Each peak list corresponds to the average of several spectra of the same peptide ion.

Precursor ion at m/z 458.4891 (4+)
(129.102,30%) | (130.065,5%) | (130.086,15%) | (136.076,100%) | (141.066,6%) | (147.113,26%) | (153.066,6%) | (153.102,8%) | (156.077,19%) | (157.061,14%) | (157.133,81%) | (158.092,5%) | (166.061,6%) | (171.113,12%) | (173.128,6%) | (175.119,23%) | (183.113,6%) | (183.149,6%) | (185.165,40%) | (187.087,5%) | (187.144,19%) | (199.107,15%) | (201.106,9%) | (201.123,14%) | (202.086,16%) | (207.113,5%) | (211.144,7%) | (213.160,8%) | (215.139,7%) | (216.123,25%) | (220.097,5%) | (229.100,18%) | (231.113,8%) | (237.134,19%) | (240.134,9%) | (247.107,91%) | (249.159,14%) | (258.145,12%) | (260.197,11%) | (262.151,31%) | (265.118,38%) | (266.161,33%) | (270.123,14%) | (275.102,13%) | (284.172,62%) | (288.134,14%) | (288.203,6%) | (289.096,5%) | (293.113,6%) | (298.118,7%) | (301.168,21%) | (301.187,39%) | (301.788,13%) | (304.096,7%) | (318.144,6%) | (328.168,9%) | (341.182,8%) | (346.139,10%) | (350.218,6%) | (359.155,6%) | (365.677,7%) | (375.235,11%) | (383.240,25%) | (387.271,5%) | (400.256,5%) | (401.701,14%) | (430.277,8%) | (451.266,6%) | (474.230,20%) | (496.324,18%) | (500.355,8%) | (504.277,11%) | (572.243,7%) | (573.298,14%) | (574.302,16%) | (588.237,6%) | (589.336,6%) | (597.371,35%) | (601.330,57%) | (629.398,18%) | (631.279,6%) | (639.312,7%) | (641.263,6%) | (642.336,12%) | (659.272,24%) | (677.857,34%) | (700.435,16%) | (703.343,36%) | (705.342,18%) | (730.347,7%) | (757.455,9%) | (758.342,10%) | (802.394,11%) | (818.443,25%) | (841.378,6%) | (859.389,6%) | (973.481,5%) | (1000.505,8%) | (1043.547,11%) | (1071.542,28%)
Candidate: EYAIANDRDSVTLVHK
Assignment confidence: 0.99
Alternatives: none found
Modifications: none | Monoisotopic mass: 1829.9272 Da | Share of listed intensity explained: 28% | Backbone bonds with an ion: 8 of 15 | Protein: Isocitrate dehydrogenase [NADP] (icd, P08200) | Position in protein: 215-230 | Taxon: Escherichia coli | Residues whose order the peaks leave open: E1-Y2, A3-I4, N6-V11
Matched peaks:
y1+	147.113
y2+	284.172
y3+	383.240
y4+	496.324
y5+	597.371
y11++	642.336
y12++	677.857
b2+	293.113
y1-H2O+	129.102
y1-NH3+	130.086
y2-H2O+	266.161
b2-H2O+	275.102
b3-H2O+	346.139
a2+	265.118
int(LVH)	350.218
int(TLVH)	451.266
imm. Y	136.076

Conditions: The sample material stems from Escherichia coli. Fragmentation technique: HCD.